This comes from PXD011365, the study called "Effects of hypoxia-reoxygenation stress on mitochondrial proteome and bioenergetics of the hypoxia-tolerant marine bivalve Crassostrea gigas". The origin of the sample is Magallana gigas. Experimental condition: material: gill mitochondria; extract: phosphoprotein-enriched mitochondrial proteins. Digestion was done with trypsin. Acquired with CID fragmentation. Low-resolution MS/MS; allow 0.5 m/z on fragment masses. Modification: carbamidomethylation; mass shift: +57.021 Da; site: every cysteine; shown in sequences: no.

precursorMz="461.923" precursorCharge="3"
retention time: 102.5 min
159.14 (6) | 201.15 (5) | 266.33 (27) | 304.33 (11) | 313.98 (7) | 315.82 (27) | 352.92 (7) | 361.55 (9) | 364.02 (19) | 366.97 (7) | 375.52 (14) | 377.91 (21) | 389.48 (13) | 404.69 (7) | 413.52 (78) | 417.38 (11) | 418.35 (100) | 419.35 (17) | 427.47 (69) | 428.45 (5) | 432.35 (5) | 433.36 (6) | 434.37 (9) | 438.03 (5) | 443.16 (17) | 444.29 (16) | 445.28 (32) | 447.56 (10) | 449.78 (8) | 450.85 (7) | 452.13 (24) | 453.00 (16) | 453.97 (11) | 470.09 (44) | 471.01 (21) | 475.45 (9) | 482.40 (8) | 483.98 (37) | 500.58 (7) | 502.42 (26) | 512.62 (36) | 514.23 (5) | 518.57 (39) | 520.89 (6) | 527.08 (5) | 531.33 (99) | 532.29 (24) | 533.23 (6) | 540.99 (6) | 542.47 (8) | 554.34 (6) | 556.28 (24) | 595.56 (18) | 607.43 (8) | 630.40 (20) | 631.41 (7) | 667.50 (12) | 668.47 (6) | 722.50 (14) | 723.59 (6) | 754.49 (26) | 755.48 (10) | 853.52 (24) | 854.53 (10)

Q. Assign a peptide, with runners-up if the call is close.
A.
1. WIHGLFVLNER (confidence 0.99)

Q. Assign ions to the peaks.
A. 266.33 y4++, 304.33 b5++ or y2, 315.82 y5++, 377.91 b6++, 389.48 y6++, 418.35 y3, 419.35 y3 13C, 427.47 b7++, 483.98 b8++, 514.23 y4-NH3, 531.33 y4, 532.29 y4 13C, 540.99 b9++, 607.43 b5, 630.40 y5, 631.41 y5 13C, 754.49 b6, 755.48 b6 13C, 853.52 b7, 854.53 b7 13C